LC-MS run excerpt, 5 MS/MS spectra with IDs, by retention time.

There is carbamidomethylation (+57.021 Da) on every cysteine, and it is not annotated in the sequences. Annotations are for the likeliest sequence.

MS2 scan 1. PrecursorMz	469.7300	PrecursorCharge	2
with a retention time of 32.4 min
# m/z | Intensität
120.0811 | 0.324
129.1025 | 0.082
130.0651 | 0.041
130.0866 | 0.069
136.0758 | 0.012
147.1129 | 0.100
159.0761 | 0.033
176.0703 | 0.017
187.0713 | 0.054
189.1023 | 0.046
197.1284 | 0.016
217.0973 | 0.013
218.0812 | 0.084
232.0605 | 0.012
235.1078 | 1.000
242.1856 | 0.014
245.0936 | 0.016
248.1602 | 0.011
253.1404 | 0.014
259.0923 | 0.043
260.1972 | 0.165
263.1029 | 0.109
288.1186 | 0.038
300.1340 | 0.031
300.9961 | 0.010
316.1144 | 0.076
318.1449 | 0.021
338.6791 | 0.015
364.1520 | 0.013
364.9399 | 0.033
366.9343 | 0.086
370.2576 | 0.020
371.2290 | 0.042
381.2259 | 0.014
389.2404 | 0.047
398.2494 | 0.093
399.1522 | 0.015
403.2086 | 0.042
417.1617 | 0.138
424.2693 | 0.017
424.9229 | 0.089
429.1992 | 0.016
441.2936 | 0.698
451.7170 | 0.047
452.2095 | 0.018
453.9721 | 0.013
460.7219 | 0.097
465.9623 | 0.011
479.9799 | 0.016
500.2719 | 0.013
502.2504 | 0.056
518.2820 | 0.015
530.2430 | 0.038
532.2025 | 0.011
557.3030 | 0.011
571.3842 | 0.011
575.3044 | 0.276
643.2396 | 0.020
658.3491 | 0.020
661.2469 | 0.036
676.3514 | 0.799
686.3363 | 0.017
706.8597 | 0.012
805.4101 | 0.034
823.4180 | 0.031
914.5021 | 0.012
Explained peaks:
120.0811	imm F
129.1025	y1-H2O
130.0866	y1-NH3
147.1129	y1
159.0761	TG internal
187.0713	GE internal
235.1078	a2
242.1856	y2-H2O
245.0936	b2-H2O
259.0923	EE internal
260.1972	y2
263.1029	b2
288.1186	TGE internal
316.1144	GEE internal
338.6791	y6(2+)
364.1520	b3
371.2290	y3-H2O
389.2404	y3
403.2086	y7-H2O(2+)
417.1617	TGEE internal
429.1992	GEEI internal
460.7219	prec-H2O(2+)
500.2719	y4-H2O
518.2820	y4
532.2025	b5-H2O
575.3044	y5
661.2469	b6-H2O
676.3514	y6
805.4101	y7-H2O
823.4180	y7
Call: N[+0.9840]FTGEEIK
Probability correct: 0.90
Alternatives: none close
Source protein: Ornithine transcarbamylase, mitochondrial (OTC, P00480) | Residues: 47-54 | Protein's organism: Homo sapiens | Order not fixed by the main ion series: none

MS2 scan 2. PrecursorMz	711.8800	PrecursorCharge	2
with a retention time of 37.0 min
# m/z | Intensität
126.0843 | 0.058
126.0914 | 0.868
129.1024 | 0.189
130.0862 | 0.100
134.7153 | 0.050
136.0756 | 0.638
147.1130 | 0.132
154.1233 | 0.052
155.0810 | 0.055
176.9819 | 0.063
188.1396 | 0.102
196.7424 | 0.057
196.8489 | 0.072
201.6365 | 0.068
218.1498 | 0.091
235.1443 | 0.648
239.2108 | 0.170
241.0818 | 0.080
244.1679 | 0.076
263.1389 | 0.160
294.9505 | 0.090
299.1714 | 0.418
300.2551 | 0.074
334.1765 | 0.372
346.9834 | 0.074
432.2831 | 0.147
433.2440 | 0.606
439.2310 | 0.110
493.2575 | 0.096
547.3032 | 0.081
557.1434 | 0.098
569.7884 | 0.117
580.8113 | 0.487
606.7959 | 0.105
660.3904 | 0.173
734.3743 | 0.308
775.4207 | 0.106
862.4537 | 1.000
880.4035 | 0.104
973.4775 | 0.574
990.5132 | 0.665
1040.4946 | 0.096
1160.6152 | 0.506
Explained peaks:
126.0914	imm K(ac)-NH3
129.1024	y1-H2O
130.0862	y1-NH3
136.0756	imm Y
147.1130	y1
218.1498	y2
235.1443	a2
263.1389	b2
299.1714	K[+42.0106]Q internal
334.1765	YK[+42.0106] internal
432.2831	y4
433.2440	b3
547.3032	y5
580.8113	y10(2+)
660.3904	y6
775.4207	y7
862.4537	y8
990.5132	y9
1160.6152	y10
Call: VYK[+42.0106]QSDLDTLAK
Probability correct: 0.98
Alternatives: none close
Source protein: Ornithine transcarbamylase, mitochondrial (OTC, P00480) | Residues: 142-153 | Protein's organism: Homo sapiens | Order not fixed by the main ion series: V1-Y2, T9-L10

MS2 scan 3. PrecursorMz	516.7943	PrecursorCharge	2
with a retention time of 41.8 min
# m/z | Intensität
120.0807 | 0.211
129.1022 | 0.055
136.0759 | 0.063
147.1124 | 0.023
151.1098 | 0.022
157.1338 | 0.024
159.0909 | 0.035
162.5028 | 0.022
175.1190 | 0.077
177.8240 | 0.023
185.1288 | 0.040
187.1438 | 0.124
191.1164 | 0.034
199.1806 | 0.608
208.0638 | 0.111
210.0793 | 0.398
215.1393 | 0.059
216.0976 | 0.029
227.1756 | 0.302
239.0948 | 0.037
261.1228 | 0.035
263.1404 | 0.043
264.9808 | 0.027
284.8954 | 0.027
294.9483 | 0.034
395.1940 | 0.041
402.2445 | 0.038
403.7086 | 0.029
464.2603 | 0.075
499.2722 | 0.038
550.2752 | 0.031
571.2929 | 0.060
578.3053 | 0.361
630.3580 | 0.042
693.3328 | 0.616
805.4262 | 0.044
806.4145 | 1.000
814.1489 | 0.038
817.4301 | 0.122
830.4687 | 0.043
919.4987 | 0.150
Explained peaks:
120.0807	imm F
175.1190	y1
199.1806	a2
227.1756	b2
395.1940	y7-NH3(2+)
403.7086	y7(2+)
464.2603	y4
578.3053	y5
693.3328	y6
806.4145	y7
919.4987	y8
Call: ILLN[+0.9840]NAAFR
Probability correct: 0.99
Alternatives: none close
Source protein: Ornithine transcarbamylase, mitochondrial (OTC, P00480) | Residues: 7-15 | Protein's organism: Homo sapiens | Order not fixed by the main ion series: A6-F8

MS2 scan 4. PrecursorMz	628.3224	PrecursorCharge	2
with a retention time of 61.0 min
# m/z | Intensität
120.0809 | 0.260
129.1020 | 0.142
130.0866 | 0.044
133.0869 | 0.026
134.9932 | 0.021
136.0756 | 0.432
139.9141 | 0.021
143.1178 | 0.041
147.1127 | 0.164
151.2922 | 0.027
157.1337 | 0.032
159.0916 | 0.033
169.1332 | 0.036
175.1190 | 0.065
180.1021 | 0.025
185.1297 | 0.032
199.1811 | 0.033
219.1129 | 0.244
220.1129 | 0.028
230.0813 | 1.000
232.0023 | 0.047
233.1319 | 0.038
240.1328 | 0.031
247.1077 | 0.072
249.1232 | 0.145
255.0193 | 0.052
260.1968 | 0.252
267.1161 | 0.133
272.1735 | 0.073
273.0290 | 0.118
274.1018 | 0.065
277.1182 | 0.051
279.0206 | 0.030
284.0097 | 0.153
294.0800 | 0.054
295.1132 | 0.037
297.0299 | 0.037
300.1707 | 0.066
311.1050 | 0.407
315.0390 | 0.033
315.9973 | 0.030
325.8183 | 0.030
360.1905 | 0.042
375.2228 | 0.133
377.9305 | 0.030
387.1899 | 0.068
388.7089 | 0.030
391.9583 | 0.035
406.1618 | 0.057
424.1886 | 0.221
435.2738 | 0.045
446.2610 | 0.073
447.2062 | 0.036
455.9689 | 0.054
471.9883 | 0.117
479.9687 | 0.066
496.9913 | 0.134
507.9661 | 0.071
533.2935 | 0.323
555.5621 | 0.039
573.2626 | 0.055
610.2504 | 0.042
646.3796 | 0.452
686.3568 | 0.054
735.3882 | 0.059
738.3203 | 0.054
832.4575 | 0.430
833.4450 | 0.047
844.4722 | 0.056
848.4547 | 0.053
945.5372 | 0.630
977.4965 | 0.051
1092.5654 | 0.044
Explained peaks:
129.1020	y1-H2O
130.0866	y1-NH3
136.0756	imm Y
147.1127	y1
159.0916	imm W
247.1077	b2-CH4SO
260.1968	y2
272.1735	LW-CO internal
274.1018	SAD internal
300.1707	LW internal
311.1050	b2
360.1905	b3-CH4SO
375.2228	y3
387.1899	LSAD internal
424.1886	b3
446.2610	y4
447.2062	M[+15.9949]LW internal
533.2935	y5
646.3796	y6
832.4575	y7
945.5372	y8
1092.5654	y9
Call: YM[+15.9949]LWLSADLK
Probability correct: 0.99
Alternatives: none close
Source protein: Ornithine transcarbamylase, mitochondrial (OTC, P00480) | Residues: 55-64 | Protein's organism: Homo sapiens | Order not fixed by the main ion series: none

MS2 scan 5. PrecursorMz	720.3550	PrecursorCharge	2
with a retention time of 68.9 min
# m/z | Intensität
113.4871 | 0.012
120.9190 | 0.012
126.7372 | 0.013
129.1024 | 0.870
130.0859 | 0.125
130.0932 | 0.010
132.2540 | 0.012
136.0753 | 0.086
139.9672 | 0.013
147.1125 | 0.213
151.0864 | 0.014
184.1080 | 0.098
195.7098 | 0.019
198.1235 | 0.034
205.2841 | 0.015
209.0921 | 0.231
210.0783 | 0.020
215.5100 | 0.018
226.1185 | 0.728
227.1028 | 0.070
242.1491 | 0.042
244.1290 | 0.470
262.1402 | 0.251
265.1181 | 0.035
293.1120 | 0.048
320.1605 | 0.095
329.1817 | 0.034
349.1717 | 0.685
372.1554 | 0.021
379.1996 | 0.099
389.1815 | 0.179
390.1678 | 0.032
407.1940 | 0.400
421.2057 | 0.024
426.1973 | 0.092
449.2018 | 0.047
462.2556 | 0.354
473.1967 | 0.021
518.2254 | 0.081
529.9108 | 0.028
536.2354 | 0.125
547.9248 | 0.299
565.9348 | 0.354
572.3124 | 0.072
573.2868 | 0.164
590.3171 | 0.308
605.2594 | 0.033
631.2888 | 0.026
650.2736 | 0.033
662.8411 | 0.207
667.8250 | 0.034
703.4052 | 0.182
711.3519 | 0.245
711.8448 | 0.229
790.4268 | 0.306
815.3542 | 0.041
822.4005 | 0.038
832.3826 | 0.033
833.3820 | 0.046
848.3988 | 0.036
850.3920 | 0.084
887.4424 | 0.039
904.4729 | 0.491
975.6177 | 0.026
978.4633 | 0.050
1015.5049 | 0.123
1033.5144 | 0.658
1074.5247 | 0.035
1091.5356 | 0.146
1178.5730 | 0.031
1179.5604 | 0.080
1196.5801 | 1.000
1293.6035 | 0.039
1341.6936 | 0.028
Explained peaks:
129.1024	y1-H2O
130.0859	y1-NH3
136.0753	imm Y
147.1125	y1
226.1185	b2-H2O
227.1028	b2-NH3
242.1491	IQ internal
244.1290	b2
262.1402	y2
265.1181	YE-CO internal
293.1120	YE internal
329.1817	SIQ internal
349.1717	y3
379.1996	a3
389.1815	b3-H2O
390.1678	b3-NH3
407.1940	b3
421.2057	KYE internal
462.2556	y4
518.2254	b4-H2O
536.2354	b4
573.2868	y5-NH3
590.3171	y5
650.2736	b5
662.8411	y11(2+)
703.4052	y6
711.3519	prec-H2O(2+)
711.8448	prec-NH3(2+)
790.4268	y7
822.4005	a7
832.3826	b7-H2O
850.3920	b7
887.4424	y8-NH3
904.4729	y8
978.4633	b8
1015.5049	y9-H2O
1033.5144	y9
1091.5356	b9
1178.5730	b10
1179.5604	y10-NH3
1196.5801	y10
1293.6035	b11
Call: DKYENSIQISDK
Probability correct: 0.99
Alternatives: none close
Source protein: Protein Wnt-16 (WNT16, Q9UBV4) | Residues: 251-262 | Protein's organism: Homo sapiens | Order not fixed by the main ion series: none

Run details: Taxonomy: Homo sapiens. Peptides were produced with trypsin as the protease. Ion dissociation was performed by HCD.